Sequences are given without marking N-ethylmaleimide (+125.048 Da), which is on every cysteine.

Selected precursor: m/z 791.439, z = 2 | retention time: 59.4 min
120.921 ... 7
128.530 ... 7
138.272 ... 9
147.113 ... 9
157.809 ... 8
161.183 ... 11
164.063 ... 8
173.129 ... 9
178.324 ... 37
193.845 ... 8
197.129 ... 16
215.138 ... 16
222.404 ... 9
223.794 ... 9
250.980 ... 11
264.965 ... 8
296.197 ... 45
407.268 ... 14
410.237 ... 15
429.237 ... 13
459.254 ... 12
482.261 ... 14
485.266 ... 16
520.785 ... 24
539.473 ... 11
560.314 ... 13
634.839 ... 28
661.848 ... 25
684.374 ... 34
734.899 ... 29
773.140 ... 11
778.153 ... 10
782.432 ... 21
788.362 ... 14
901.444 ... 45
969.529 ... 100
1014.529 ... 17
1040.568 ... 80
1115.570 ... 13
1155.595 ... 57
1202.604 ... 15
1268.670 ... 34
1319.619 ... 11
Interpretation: ITVIDAPGHRDFIK (very strong, 99%)
Chemical formula: C72H116N20O20
Calculated mass: 1580.8675 Da
Intensity explained: 62%
Bond coverage: 9 of 13
Measured neutral mass: 1580.863 Da
Peptide ends: one end was not made by the enzyme
Fragment annotation:
120.921 ... 7 "?"
128.530 ... 7 "?"
138.272 ... 9 "?"
147.113 ... 9 "y1"
157.809 ... 8 "?"
161.183 ... 11 "?"
164.063 ... 8 "?"
173.129 ... 9 "?"
178.324 ... 37 "?"
193.845 ... 8 "?"
197.129 ... 16 "b2-H2O"
215.138 ... 16 "b2"
222.404 ... 9 "?"
223.794 ... 9 "?"
250.980 ... 11 "?"
264.965 ... 8 "?"
296.197 ... 45 "b3-H2O"
407.268 ... 14 "y3"
410.237 ... 15 "?"
429.237 ... 13 "TVID internal"
459.254 ... 12 "?"
482.261 ... 14 "?"
485.266 ... 16 "y8(2+)"
520.785 ... 24 "y9(2+)"
539.473 ... 11 "?"
560.314 ... 13 "?"
634.839 ... 28 "y11(2+)"
661.848 ... 25 "b12(2+)"
684.374 ... 34 "y12(2+)"
734.899 ... 29 "y13(2+)"
773.140 ... 11 "?"
778.153 ... 10 "?"
782.432 ... 21 "prec-H2O(2+)"
788.362 ... 14 "?"
901.444 ... 45 "?"
969.529 ... 100 "y8"
1014.529 ... 17 "?"
1040.568 ... 80 "y9"
1115.570 ... 13 "?"
1155.595 ... 57 "y10"
1202.604 ... 15 "?"
1268.670 ... 34 "y11"
1319.619 ... 11 "?"

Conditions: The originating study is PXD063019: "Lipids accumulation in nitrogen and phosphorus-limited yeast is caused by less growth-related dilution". Species in the dataset: Yarrowia lipolytica and Rhodotorula toruloides. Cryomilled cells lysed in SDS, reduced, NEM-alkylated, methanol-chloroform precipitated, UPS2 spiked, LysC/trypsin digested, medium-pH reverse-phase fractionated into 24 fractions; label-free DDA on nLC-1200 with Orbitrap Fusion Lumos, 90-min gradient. Conditions of this sample: strain: IFO0880; material: cells; method: label-free data-dependent acquisition, Orbitrap Fusion Lumos. Enzymatic digestion was performed using trypsin. Fragmentation was done with HCD.